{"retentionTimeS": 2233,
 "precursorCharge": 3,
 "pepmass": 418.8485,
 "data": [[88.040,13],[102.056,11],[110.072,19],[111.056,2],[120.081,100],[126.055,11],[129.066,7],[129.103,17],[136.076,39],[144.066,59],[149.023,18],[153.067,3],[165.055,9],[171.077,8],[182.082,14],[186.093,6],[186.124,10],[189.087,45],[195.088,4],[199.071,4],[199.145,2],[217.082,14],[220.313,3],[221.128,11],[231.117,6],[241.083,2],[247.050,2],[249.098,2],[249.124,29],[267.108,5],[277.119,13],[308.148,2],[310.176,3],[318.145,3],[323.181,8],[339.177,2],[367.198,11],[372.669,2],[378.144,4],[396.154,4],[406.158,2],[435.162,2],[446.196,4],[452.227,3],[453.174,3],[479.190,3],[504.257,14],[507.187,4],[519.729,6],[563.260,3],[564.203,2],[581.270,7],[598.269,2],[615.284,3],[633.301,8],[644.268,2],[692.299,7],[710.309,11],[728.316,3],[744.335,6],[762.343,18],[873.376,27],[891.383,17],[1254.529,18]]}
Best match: DTFEEEHGKY
ID confidence: 99%
PTMs: none
Molecular formula: C55H75N13O21
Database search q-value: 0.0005
Taxon: Homo sapiens
Observed mass: 1253.524 Da
Residues whose order the peaks leave open: D1-T2
Peak identities: y1 (182.082), y2 (310.176), y3 (367.198), y4 (504.257), y5 (633.301), y6 (762.343), y7 (891.383), y7^2 (446.196), y8^2 (519.729), b2 (217.082), y5-H2O (615.284), y5-H2O^2 (308.148), y6-H2O (744.335), y6-H2O^2 (372.669), y7-H2O (873.376), b2-H2O (199.071), a1 (88.040), a2 (189.087), p (1254.529), internal GK (186.124), internal HG (195.088), internal TF-CO (221.128), internal EH-H2O (249.098), internal TF (249.124), internal EH (267.108), internal FE (277.119), internal HGK (323.181), internal EEH-H2O (378.144), internal EEH (396.154), internal FEE (406.158), internal EHGK (452.227), internal EEHG (453.174), imm. E (102.056), imm. H (110.072), imm. F (120.081), imm. Y (136.076)

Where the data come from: Sample source (organism): Homo sapiens. Keep in mind that nobody digested this sample with a protease before measuring it. The mass spectrometer used for acquisition was orbitrap.